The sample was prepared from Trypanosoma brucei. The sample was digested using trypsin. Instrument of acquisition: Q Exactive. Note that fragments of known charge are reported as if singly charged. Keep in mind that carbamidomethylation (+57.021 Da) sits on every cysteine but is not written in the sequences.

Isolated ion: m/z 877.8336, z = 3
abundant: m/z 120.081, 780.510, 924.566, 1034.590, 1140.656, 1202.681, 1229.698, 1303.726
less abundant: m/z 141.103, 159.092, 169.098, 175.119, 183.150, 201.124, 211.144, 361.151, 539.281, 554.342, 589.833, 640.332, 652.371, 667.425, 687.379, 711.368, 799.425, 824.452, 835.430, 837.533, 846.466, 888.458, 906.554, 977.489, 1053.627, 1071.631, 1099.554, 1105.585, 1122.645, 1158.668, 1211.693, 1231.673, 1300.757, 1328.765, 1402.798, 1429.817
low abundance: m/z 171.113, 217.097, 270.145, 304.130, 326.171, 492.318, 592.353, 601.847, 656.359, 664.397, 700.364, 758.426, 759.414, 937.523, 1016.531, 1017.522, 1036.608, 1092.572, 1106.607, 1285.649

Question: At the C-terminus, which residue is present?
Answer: Residue: lysine (K).

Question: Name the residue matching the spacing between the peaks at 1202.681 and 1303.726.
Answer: Observed 101.045, residue mass 101.048, matched to threonine (T).

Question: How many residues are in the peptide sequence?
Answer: The peptide is 27 residues long.

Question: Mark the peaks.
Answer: 1202.68 y12, 1034.59 y10, 780.51 b8, 1140.66 b12-18, 1229.70 b13, 1303.73 y13, 120.08 immonium F, 924.57 b10, 906.55 b10-18, 667.43 b7, 1429.82 b15, 837.53 b9, 711.37 y7, 1211.69 b13-18, 1158.67 b12, 824.45 y8, 554.34 b6, 1053.63 b11-18, 201.12 internal VT, 640.33 y6, 539.28 y5, 169.10 internal PA, 211.14 internal PL, 183.15 internal PL-28, 1328.77 b14, 1071.63 b11, 1402.80 y14, 652.37 y13^2, 141.10 internal PA-28, 601.85 y12^2, 171.11 internal GI, 270.15 y5^2, 492.32 internal PAPLL

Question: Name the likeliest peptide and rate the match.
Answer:
1) RAGGIVLLGSFSAVTPAPLLATYAGTK: very high

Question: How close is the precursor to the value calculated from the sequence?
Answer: The calculated m/z is 877.8338, so the error is -0.2 ppm.